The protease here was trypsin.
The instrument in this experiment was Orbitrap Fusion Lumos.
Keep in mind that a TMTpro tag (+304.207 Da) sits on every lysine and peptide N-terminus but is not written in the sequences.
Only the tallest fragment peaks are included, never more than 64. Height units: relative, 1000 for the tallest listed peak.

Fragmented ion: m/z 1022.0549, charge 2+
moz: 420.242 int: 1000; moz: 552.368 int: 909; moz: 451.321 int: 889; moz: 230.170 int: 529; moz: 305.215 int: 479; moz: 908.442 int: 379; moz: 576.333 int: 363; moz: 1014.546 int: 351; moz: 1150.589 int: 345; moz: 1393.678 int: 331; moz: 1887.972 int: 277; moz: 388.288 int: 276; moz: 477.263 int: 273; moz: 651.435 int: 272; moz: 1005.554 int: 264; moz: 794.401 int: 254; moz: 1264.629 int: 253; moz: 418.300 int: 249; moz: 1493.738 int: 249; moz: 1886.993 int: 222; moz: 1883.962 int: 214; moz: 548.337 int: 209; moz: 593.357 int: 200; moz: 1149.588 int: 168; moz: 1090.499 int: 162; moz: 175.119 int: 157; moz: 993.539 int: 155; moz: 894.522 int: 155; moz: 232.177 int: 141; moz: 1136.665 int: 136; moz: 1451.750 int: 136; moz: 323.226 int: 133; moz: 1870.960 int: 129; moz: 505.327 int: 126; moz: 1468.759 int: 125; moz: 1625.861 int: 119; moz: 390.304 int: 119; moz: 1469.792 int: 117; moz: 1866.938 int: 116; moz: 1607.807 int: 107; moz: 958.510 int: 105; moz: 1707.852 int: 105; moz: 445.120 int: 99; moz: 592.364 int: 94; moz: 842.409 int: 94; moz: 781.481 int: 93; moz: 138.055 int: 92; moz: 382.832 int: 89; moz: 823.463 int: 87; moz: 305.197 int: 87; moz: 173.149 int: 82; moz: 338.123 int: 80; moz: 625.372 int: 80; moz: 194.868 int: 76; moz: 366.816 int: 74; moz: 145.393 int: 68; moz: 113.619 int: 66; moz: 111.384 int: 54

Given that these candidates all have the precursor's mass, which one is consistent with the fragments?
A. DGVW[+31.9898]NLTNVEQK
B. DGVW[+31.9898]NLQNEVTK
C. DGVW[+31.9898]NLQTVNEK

B, namely DGVW[+31.9898]NLQNEVTK. Looking at matched b and y ions, we get 6 for A, 10 for B and 8 for C.

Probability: 0.90
Annotated peaks: {"305.215": "whole tag", "420.242": "b1", "451.321": "y1", "477.263": "b2", "548.337": "a3", "552.368": "y2", "576.333": "b3", "651.435": "y3", "794.401": "b4", "894.522": "y5", "908.442": "b5", "1005.554": "y6-NH3", "1149.588": "b7"}